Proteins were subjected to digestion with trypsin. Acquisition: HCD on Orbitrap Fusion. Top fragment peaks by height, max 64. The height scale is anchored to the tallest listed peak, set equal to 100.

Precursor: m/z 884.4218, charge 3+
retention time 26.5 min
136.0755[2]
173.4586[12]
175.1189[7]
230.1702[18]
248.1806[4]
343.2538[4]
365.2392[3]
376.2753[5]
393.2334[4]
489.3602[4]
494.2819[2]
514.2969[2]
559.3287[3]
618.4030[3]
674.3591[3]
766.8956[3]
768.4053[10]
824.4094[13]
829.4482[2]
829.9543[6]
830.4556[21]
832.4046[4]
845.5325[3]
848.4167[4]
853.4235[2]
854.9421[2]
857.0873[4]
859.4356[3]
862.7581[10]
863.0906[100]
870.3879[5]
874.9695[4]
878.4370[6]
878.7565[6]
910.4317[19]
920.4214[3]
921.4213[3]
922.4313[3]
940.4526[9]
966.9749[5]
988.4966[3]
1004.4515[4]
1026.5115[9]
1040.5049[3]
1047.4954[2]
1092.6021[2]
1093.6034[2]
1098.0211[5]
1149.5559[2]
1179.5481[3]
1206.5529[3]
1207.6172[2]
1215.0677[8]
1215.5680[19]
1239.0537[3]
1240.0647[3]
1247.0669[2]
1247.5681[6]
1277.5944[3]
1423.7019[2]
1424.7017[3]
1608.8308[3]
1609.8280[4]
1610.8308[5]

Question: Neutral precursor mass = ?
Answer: 2650.244 Da; that is (m/z − 1.00728) times 3.

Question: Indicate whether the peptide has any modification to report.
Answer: Modified: yes (a TMT 6/10/11-plex tag on the N-terminus, carbamidomethylation on C4, a TMT 6/10/11-plex tag on K9 and oxidation on M15).

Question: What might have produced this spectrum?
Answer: [TMT6plex]-YTSC[Carbamidomethyl]ETGFK[TMT6plex]DGDLFM[Oxidation]SYR - 99%

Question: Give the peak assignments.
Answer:
- parent-64^3, 863.0906
- b(12)^2, 910.4317
- whole tag, 230.1702
- b(10)^2, 824.4094
- y(6)-64, 768.4053
- y(8)-64, 940.4526
- y(1), 175.1189
- b(13)^2, 966.9749
- b(5), 870.3879
- b(1), 393.2334
- y(8), 1004.4515
- y(6), 832.4046
- b(14)^2, 1040.5049
- a(1), 365.2392
- b(9)^2, 766.8956
- immonium Y, 136.0755
- b(2), 494.2819
Further peaks fit a co-eluting peptide: [TMT6plex]-ITDDMDQVELK[TMT6plex], 2+, precursor 882.97. Ions: y(1) 376.2753, y(2) 489.3602, b(3) 559.3287, y(3) 618.4030, b(4) 674.3591, y(5) 845.5325, b(6) 920.4214